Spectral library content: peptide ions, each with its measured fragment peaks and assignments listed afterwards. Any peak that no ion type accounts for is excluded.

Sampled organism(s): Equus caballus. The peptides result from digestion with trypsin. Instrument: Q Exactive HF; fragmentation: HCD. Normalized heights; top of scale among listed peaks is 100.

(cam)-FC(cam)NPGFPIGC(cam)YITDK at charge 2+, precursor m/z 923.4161
- 120.0810 <44> immonium F
- 129.1026 <23> y1-H2O
- 136.0758 <24> immonium Y
- 147.1126 <14> y1
- 177.1025 <100> a1
- 337.1321 <14> a2
- 363.1858 <17> y3
- 365.1286 <30> b2
- 479.1696 <23> b3
- 591.2576 <13> int(PIGC(cam)Y)
- 704.3441 <12> int(PIGC(cam)YI)
- 856.3860 <33> y7
- 1066.5233 <74> y9
- 1213.5792 <11> y10
- 1367.6670 <41> y12
Conf.: 90%